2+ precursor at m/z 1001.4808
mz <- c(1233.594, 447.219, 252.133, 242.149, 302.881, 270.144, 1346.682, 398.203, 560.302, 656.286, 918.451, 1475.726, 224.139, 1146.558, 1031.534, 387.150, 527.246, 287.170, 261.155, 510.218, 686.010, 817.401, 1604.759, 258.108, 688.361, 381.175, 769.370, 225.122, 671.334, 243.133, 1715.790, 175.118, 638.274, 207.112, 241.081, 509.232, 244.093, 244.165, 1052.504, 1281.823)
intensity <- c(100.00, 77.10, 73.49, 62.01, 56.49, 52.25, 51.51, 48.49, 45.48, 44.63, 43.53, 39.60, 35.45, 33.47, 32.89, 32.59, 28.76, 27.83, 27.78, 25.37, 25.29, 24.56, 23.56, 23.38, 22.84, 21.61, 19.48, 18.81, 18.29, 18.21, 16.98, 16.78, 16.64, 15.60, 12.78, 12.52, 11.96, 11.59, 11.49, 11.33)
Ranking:
* [Acetyl]-NLQEEISDLTEQLGEGGK | 35%
* something unlisted | 65%
Observed mass: 2000.947 Da
Peak labels:
* 1233.594 = y12+
* 447.219 = y5+
* 252.133 = b2-H2O+
* 242.149 = a2+
* 270.144 = b2+
* 1346.682 = y13+
* 398.203 = b3+
* 560.302 = y6+
* 656.286 = b5+
* 918.451 = y9+
* 1475.726 = y14+
* 1146.558 = y11+
* 1031.534 = y10+
* 387.150 = internal-QEE
* 527.246 = b4+
* 261.155 = y3+
* 510.218 = b4-NH3+
* 817.401 = y8+
* 1604.759 = y15+
* 258.108 = internal-QE
* 688.361 = y7+
* 381.175 = b3-NH3+
* 769.370 = b6+
* 225.122 = internal-EI-H2O
* 671.334 = y7-NH3+
* 243.133 = internal-EI
* 1715.790 = y16-NH3+
* 638.274 = b5-H2O+
* 509.232 = b4-H2O+
* 244.093 = internal-GEG

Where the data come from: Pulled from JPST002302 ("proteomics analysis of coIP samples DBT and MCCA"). Taxonomy: Mus musculus. Experimental condition: treatment: anti-MCCA antibody pull-down. Digested with trypsin. The instrument in this experiment was Q Exactive; ions were fragmented by HCD.